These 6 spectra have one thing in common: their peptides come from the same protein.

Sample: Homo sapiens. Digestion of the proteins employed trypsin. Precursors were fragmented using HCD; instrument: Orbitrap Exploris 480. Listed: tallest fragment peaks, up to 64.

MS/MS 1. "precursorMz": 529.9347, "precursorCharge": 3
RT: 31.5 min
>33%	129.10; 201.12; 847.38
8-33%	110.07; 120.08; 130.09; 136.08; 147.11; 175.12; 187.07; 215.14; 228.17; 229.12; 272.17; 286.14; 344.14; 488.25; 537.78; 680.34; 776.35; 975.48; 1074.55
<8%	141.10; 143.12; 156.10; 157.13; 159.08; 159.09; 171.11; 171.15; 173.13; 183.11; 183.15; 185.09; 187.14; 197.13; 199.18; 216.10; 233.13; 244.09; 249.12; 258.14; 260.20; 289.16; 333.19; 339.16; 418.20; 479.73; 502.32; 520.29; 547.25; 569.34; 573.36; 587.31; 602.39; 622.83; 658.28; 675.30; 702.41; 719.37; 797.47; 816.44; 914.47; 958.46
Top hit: DLDAVVKATQEENR [0.99]
Fragment annotation:
m/z 143.12: int. AV-CO
m/z 159.08: int. DA-CO
m/z 171.11: int. AV
m/z 175.12: y1
m/z 187.07: int. DA
m/z 201.12: a2
m/z 216.10: int. EN-CO
m/z 228.17: int. VK
m/z 229.12: b2
m/z 244.09: int. EN
m/z 286.14: int. DAV
m/z 289.16: y2
m/z 344.14: b3
m/z 418.20: y3
m/z 479.73: y8-NH3++
m/z 488.25: y8++
m/z 537.78: y9++
m/z 547.25: y4
m/z 587.31: y10++
m/z 622.83: y11++
m/z 675.30: y5
m/z 680.34: y12++
m/z 776.35: y6
m/z 847.38: y7
m/z 958.46: y8-NH3
m/z 975.48: y8
m/z 1074.55: y9

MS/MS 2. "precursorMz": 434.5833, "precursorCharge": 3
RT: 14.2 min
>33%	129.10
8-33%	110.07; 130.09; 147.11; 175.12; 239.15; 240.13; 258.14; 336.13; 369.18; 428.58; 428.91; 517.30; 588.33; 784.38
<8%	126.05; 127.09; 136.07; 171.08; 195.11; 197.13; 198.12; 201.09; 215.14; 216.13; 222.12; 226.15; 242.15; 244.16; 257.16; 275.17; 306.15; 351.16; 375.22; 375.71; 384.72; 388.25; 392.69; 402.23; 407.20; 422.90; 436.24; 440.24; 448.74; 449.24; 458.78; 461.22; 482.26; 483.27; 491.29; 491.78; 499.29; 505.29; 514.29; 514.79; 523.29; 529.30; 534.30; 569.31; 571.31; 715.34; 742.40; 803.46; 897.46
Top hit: QKELSKAEIQK [0.99]
Fragment annotation:
m/z 129.10: y1-H2O
m/z 130.09: y1-NH3
m/z 147.11: y1
m/z 198.12: int. SK-H2O
m/z 201.09: int. AE
m/z 216.13: int. SK
m/z 239.15: b2-H2O
m/z 240.13: b2-NH3
m/z 242.15: int. IQ
m/z 257.16: b2
m/z 258.14: y2-NH3
m/z 275.17: y2
m/z 369.18: b3-NH3
m/z 384.72: b7-NH3++
m/z 388.25: y3
m/z 402.23: y7++
m/z 428.58: p-H2O+++
m/z 428.91: p-NH3+++
m/z 448.74: b8-H2O++
m/z 449.24: b8-NH3++
m/z 458.78: y8++
m/z 482.26: b4-NH3
m/z 499.29: b4
m/z 505.29: b9-H2O++
m/z 514.29: b9++
m/z 514.79: y9-NH3++
m/z 517.30: y4
m/z 523.29: y9++
m/z 571.31: y5-NH3
m/z 588.33: y5
m/z 803.46: y7
m/z 897.46: b8-NH3

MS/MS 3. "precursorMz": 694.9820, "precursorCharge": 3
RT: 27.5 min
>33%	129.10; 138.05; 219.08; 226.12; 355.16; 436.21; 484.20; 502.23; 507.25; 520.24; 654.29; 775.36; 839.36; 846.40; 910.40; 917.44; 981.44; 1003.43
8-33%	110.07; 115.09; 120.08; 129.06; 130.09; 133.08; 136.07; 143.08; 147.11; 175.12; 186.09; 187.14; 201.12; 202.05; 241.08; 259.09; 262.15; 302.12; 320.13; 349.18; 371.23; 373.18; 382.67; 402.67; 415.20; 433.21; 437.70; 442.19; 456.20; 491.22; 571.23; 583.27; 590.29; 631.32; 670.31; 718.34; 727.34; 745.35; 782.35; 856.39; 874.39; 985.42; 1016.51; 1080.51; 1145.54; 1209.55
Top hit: AM[Oxidation]TLSPQEEVAAGQM[Oxidation]ASSSR [0.99]
Fragment annotation:
m/z 115.09: int. AA-CO
m/z 129.06: int. AG
m/z 143.08: int. AA
m/z 175.12: y1
m/z 186.09: int. GQ
m/z 201.12: int. LS
m/z 219.08: b2
m/z 226.12: int. PQ
m/z 241.08: int. EE-H2O
m/z 259.09: int. EE
m/z 262.15: y2
m/z 302.12: b3-H2O
m/z 320.13: b3
m/z 349.18: y3
m/z 355.16: int. PQE
m/z 382.67: y7-H2O++
m/z 415.20: b4-H2O
m/z 433.21: b4
m/z 436.21: y4
m/z 442.19: int. SPQE
m/z 484.20: int. PQEE
m/z 491.22: y10++
m/z 502.23: b5-H2O
m/z 507.25: y5
m/z 520.24: b5
m/z 583.27: int. PQEEV
m/z 590.29: y6-CH4SO
m/z 654.29: y6
m/z 718.34: y7-CH4SO
m/z 727.34: b7-H2O
m/z 745.35: b7
m/z 775.36: y8-CH4SO
m/z 782.35: y7
m/z 839.36: y8
m/z 846.40: a8
m/z 856.39: b8-H2O
m/z 874.39: b8
m/z 910.40: y9
m/z 917.44: y10-CH4SO
m/z 981.44: y10
m/z 985.42: b9-H2O
m/z 1003.43: b9
m/z 1016.51: y11-CH4SO
m/z 1080.51: y11
m/z 1209.55: y12

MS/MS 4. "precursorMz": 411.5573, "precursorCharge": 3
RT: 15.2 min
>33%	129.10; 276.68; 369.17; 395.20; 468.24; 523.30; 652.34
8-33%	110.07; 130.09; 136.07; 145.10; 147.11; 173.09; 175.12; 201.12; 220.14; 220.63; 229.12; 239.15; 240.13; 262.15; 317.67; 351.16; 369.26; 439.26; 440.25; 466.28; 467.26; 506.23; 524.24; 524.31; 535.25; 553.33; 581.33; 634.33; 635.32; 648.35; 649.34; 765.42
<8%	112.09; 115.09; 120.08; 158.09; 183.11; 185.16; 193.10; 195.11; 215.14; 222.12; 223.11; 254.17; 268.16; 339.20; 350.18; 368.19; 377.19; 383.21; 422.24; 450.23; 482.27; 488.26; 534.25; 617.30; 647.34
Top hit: [Gln->pyro-Glu]-QKEVIEGYRK [0.99]
Fragment annotation:
m/z 112.09: immonium R-NH3
m/z 129.10: y1-H2O
m/z 130.09: y1-NH3
m/z 136.07: immonium Y
m/z 147.11: y1
m/z 201.12: int. EV-CO
m/z 222.12: b2-H2O
m/z 223.11: b2-NH3
m/z 229.12: int. EV
m/z 240.13: b2
m/z 262.15: y4++
m/z 317.67: y5-H2O++
m/z 351.16: b3-H2O
m/z 369.17: b3
m/z 377.19: int. GYR
m/z 383.21: y6++
m/z 440.25: a4
m/z 450.23: b4-H2O
m/z 466.28: y3
m/z 468.24: b4
m/z 488.26: y8-H2O++
m/z 506.23: int. EGYR
m/z 523.30: y4
m/z 553.33: a5
m/z 581.33: b5
m/z 634.33: y5-H2O
m/z 652.34: y5
m/z 765.42: y6

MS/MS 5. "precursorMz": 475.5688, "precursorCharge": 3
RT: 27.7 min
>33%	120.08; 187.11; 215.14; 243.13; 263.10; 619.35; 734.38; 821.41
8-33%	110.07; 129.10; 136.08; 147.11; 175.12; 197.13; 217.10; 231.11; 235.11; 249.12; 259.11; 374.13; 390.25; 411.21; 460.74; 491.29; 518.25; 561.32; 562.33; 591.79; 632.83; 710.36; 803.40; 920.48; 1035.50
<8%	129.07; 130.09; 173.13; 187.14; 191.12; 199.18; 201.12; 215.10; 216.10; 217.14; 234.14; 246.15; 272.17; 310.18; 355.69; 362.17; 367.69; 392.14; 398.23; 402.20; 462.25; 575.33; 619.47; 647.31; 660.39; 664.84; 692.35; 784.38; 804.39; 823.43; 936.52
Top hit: LEFDVSDGATSKR [0.99]
Fragment annotation:
m/z 120.08: immonium F
m/z 129.07: int. GA
m/z 175.12: y1
m/z 187.11: int. VS
m/z 215.10: int. DV
m/z 215.14: a2
m/z 235.11: int. FD-CO
m/z 243.13: b2
m/z 246.15: y4++
m/z 263.10: int. FD
m/z 310.18: y6++
m/z 362.17: int. FDV
m/z 367.69: y7++
m/z 374.13: int. EFD-H2O
m/z 390.25: y3
m/z 392.14: int. EFD
m/z 402.20: y8-H2O++
m/z 411.21: y8++
m/z 460.74: y9++
m/z 491.29: y4
m/z 518.25: y10++
m/z 562.33: y5
m/z 591.79: y11++
m/z 619.35: y6
m/z 647.31: y12-H2O++
m/z 734.38: y7
m/z 803.40: y8-H2O
m/z 804.39: y8-NH3
m/z 821.41: y8
m/z 920.48: y9
m/z 1035.50: y10

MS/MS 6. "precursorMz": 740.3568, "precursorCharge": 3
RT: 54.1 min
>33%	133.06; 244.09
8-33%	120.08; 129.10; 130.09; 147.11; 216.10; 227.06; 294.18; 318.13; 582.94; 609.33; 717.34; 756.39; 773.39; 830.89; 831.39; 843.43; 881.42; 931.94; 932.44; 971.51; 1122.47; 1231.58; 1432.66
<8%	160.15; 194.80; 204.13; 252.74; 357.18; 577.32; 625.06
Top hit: DQLTTDLNSMEKSFSDLFK [0.90]
Fragment annotation:
m/z 120.08: immonium F
m/z 129.10: y1-H2O
m/z 130.09: y1-NH3
m/z 147.11: y1
m/z 216.10: a2
m/z 227.06: b2-NH3
m/z 244.09: b2
m/z 294.18: y2
m/z 318.13: int. TTD
m/z 357.18: b3
m/z 609.33: y5
m/z 756.39: y6
m/z 773.39: y13++
m/z 830.89: y14++
m/z 831.39: y14++ iso1
m/z 843.43: y7
m/z 881.42: y15++
m/z 931.94: y16++
m/z 932.44: y16++ iso1
m/z 971.51: y8
m/z 1231.58: y10
m/z 1432.66: y12

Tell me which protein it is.
Transforming acidic coiled-coil-containing protein 3 (TACC3, Q9Y6A5).

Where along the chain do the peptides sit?
AMTLSPQEEVAAGQMASSSR (313-332), LEFDVSDGATSKR (338-350), DLDAVVKATQEENR (643-656), QKELSKAEIQK (693-703), DQLTTDLNSMEKSFSDLFK (709-727), QKEVIEGYRK (732-741).

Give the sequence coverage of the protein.
They cover 10% of the protein, 87 of its 838 residues.